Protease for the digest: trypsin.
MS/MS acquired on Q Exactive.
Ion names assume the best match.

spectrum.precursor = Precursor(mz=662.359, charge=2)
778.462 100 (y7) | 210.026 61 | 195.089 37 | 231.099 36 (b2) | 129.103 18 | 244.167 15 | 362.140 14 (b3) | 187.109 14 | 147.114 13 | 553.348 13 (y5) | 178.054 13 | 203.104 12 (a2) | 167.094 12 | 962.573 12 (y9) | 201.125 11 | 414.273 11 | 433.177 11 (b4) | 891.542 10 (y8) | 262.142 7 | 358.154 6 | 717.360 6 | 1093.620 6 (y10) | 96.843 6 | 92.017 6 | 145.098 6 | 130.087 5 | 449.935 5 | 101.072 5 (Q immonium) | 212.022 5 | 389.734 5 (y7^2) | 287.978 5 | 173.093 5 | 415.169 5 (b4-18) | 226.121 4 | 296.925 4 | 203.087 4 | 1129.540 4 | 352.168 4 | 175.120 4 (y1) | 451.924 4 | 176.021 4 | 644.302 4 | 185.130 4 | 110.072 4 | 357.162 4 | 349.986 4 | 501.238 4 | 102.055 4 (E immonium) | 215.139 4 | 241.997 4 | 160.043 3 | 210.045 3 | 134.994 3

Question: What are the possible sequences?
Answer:
- TEMALPQPAPLR: 99%

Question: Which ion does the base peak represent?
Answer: The ion observed at m/z 778.462 is y7. It represents the last 7 residues (PQPAPLR), charge 1+.

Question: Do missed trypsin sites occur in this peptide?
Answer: Zero missed sites.

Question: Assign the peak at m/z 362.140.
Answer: The peak at m/z 362.140 is assigned to b3, which represents the first 3 residues (TEM), charge 1+.

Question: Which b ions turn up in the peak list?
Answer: b2, b3 and b4.